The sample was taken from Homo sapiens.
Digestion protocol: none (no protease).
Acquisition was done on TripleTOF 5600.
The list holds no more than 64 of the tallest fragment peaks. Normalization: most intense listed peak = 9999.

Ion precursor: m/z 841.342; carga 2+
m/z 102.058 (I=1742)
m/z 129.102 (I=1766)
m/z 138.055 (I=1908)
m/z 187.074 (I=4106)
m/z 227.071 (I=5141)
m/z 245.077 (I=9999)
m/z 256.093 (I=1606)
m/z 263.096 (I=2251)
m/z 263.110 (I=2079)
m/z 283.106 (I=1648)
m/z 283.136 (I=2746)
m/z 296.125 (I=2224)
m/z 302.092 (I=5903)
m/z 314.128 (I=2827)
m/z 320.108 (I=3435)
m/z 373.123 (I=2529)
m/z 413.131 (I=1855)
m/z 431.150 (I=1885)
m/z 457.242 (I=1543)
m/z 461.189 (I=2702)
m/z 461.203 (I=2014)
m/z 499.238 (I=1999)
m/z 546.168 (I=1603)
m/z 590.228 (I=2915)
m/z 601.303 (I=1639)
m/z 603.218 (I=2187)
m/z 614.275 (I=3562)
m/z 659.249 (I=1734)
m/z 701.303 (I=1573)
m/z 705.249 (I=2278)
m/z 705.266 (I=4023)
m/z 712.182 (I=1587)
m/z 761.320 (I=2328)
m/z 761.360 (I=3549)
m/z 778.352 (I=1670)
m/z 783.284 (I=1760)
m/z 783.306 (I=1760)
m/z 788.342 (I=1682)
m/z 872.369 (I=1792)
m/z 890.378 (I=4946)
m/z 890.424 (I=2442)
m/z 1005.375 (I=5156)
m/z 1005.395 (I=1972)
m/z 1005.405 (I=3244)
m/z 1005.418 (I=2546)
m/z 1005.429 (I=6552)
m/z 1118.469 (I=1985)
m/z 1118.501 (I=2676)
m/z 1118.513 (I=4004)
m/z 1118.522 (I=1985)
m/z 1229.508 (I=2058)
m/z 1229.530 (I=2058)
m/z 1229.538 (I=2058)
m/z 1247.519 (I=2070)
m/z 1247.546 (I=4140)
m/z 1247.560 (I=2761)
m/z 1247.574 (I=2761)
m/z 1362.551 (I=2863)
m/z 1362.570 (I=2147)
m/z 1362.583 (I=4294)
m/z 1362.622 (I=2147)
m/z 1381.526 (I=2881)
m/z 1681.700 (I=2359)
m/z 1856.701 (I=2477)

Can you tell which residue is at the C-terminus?
Aspartate, written D.

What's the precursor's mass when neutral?
First m/z − 1.00728, then × 2: 1680.669 Da.

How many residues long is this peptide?
15 residues in total.

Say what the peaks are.
320.11 = y3, 1381.53 = y12, 614.28 = b6, 890.38 = b8, 1005.42 = b9, 1118.50 = b10, 1247.55 = b11, 1362.57 = b12, 245.08 = y2-H2O, 546.17 = y5-H2O, 659.25 = y6-H2O, 283.14 = b3-H2O, 872.37 = b8-H2O, 1229.53 = b11-H2O, 701.30 = b13-H2O^2, 461.20 = internal PTDF

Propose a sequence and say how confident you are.
1. DGKPTDFEDLEDGED (0.99)

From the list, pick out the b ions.
b6, b8, b9, b10, b11 and b12.